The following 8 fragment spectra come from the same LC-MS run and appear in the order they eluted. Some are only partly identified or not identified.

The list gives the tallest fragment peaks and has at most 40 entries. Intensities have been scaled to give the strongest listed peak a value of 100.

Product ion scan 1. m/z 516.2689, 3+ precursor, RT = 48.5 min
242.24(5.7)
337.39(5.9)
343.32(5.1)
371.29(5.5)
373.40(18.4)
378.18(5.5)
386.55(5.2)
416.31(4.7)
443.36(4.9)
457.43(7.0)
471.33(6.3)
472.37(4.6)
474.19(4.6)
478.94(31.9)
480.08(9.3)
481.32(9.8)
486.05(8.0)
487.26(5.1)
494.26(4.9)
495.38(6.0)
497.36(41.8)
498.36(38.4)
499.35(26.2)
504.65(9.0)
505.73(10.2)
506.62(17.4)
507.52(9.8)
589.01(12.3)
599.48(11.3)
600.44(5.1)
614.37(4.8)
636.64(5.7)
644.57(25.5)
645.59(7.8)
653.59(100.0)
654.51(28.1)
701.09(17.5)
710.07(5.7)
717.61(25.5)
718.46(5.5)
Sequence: LKEC[+57.0215]C[+57.0215]D[+14.0157]KPLLEK
P(correct): 60%
Also possible: LKEC[+57.0215]C[+57.0215]DK[+14.0157]PLLEK (15%); LKEC[+57.0215]C[+57.0215]DKPLLE[+14.0157]K (5%); LKE[+14.0157]C[+57.0215]C[+57.0215]DKPLLEK (5%)
These differ only in where the modification sits.
Ions assigned (first sequence): y5 = 599.48, y9++ = 589.01, y10++ = 653.59, y11++ = 717.61, y11+++ = 478.94, b2 = 242.24, b11++ = 701.09, y5 isotope = 600.44

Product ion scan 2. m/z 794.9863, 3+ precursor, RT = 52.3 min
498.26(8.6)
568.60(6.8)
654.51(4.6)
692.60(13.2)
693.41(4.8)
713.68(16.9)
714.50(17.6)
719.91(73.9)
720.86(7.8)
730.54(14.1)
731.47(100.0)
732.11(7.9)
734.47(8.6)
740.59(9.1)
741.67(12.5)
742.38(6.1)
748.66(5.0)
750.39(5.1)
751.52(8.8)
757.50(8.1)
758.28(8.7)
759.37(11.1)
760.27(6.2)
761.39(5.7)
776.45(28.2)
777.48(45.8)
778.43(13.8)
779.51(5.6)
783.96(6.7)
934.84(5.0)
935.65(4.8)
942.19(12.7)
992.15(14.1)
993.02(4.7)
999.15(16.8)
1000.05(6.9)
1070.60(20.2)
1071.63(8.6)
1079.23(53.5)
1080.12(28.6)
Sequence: unassigned

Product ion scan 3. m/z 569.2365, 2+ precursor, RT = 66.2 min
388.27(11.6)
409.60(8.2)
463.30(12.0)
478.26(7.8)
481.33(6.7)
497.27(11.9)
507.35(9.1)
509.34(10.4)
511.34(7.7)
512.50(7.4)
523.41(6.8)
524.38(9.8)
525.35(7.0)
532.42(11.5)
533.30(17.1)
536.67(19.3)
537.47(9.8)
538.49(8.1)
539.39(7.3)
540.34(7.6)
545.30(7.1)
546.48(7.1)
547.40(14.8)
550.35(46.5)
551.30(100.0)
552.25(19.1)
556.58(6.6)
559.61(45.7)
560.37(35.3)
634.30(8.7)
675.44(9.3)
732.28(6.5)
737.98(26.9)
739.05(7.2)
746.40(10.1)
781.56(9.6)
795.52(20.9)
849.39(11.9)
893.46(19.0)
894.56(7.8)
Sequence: GWRC[+57.0215]DNC[+71.0371]R
P(correct): 40%
Also possible: none
Ions assigned: y3 = 463.30, b5 = 675.44

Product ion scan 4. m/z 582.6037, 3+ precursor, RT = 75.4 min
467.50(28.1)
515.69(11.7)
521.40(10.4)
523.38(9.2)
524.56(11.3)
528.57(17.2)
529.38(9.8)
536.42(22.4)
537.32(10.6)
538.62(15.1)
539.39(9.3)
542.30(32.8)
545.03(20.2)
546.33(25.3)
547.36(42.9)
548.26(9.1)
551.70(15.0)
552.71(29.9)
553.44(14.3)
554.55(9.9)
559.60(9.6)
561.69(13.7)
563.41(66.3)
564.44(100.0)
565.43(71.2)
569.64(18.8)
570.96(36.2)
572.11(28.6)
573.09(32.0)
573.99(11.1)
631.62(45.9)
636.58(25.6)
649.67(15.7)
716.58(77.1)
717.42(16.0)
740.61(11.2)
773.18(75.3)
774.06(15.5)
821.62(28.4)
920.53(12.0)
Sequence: NSLC[+57.0215]IENSC[+71.0371]IAAHDK
P(correct): 35%
Also possible: none
Ions assigned: y11++ = 636.58, y12++ = 716.58, y13++ = 773.18, y9++ or y13+++ = 515.69

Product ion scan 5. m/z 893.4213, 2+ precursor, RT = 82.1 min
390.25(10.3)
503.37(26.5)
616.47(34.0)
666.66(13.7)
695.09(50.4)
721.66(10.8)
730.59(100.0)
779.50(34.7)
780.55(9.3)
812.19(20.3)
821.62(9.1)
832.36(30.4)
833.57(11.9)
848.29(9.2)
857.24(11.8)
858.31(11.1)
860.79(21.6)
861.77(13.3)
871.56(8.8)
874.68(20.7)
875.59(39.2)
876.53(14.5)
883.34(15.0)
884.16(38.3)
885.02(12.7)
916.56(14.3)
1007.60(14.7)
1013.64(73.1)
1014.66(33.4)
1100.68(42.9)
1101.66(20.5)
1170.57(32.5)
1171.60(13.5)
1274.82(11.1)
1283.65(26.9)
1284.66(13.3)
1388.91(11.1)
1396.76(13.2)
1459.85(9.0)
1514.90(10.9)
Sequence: YYAGGC[+71.0371]SPHYILNTR
P(correct): 75%
Also possible: none
Ions assigned: y3 = 390.25, y4 = 503.37, y5 = 616.47, y6 = 779.50, y7 = 916.56, y8 = 1013.64, y9 = 1100.68, y10 = 1274.82, y11++ = 666.66, y12 = 1388.91, y12++ = 695.09, y13 = 1459.85, y13++ = 730.59, y14++ = 812.19, b9 = 1007.60, b10 = 1170.57, b11 = 1283.65, b12 = 1396.76, y13-H2O++ = 721.66, precursor-H2O++ = 884.16, y6 isotope = 780.55, y8 isotope = 1014.66, y9 isotope = 1101.66, b10 isotope = 1171.60, b11 isotope = 1284.66

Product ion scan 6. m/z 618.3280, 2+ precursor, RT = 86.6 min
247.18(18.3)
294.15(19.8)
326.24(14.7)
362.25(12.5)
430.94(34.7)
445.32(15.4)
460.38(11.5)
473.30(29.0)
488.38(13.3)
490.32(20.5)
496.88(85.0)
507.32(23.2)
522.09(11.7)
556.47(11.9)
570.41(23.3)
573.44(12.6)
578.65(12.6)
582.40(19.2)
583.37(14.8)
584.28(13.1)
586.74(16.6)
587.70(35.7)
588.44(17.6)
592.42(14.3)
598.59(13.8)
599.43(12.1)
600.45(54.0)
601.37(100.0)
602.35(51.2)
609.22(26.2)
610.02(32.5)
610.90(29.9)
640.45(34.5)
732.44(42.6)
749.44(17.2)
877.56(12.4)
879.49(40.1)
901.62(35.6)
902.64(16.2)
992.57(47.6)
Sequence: C[+57.0215]C[+71.0371]SGAIIVLTK
P(correct): 40%
Also possible: none
Ions assigned: y4 = 460.38, y5 = 573.44, y9 = 901.62, y5-NH3 = 556.47, precursor-H2O++ = 609.22, y9 isotope = 902.64

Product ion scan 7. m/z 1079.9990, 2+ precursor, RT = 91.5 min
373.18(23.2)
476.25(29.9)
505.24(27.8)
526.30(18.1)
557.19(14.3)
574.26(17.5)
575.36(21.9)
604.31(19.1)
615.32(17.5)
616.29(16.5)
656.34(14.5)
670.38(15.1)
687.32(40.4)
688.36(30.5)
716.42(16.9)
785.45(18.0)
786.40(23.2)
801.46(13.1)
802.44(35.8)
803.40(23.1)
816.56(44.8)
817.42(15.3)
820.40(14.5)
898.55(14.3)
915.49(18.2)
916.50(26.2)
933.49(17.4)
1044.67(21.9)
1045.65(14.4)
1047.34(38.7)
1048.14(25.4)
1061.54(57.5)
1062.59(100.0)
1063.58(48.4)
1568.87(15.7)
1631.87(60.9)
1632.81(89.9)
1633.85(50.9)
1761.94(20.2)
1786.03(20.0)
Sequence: EDAGAGGEDVGAGGEDVGAGRRR selected as M+1
P(correct): 30%
Also possible: none
Ions assigned: y5 = 615.32, y19 = 1786.03, b4 = 373.18, b8 = 687.32, b9 = 802.44, y4-H2O = 526.30, b9 isotope = 803.40

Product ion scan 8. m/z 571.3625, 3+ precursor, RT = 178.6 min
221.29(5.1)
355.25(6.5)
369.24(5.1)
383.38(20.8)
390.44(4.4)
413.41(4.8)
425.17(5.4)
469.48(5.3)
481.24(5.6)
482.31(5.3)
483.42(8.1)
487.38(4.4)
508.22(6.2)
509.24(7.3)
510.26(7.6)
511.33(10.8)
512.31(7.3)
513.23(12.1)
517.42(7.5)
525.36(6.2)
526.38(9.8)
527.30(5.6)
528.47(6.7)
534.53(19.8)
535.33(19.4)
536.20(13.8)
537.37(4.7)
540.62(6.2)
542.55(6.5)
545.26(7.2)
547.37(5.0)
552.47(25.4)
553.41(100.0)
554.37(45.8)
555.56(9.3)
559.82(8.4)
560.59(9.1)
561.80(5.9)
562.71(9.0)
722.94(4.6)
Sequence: not identified

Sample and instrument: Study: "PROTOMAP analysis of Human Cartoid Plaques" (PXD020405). The sample under study is from Homo sapiens. Conditions of this sample: material: carotid atherosclerotic plaque tissue; clinical group: carotid atherosclerosis; method: SDS-PAGE in-gel tryptic digest, label-free LC-MS/MS; fraction: gel band 9. Cleaved with trypsin. Fragmented by CID. Low-resolution MS/MS; allow 0.5 m/z on fragment masses.